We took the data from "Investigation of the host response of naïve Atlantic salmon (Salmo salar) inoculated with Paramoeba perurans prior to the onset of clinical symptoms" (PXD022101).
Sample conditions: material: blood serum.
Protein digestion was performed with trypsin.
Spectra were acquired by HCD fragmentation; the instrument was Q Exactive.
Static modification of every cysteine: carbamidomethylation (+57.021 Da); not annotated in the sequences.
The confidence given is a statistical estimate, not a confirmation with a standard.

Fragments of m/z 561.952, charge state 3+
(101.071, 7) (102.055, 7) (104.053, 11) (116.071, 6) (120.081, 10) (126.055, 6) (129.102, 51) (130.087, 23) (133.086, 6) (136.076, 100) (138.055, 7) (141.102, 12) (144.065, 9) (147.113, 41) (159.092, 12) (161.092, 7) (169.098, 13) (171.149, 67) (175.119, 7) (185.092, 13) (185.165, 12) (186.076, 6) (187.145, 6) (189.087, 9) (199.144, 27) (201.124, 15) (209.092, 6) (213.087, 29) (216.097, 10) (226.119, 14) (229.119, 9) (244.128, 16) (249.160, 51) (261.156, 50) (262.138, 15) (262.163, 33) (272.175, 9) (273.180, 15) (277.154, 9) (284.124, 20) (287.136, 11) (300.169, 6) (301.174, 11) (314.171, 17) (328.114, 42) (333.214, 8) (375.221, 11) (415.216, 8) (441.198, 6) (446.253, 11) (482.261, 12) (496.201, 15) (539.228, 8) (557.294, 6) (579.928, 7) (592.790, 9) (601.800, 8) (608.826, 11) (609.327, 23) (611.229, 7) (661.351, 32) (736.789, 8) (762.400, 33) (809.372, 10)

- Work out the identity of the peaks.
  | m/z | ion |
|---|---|
| 171.149 | a2 |
| 129.102 | y1-H2O |
| 328.114 | internal-PDD |
| 147.113 | y1 |
| 762.400 | y7 |
| 661.351 | y6 |
| 199.144 | b2 |
| 130.087 | y1-NH3 |
| 284.124 | internal-DPA |
| 314.171 | b3 |
| 244.128 | y2-H2O |
| 496.201 | internal-PAPDD |
| 262.138 | y2 |
| 482.261 | b5 |
| 375.221 | y3 |
| 287.136 | internal-SQA |
| 809.372 | b8 |
| 592.790 | y11-H2O(2+) |
| 601.800 | y11(2+) |
| 101.071 | immonium Q |
| 441.198 | internal-PDDL |
| 557.294 | y5-NH3 |

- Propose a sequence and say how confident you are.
  1) VVDPAPDDLTSQALDK [very strong]

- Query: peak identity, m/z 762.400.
  m/z 762.400 is labelled y7, which refers to the last 7 residues (TSQALDK), charge 1+.

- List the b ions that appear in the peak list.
  b2, b3, b5 and b8.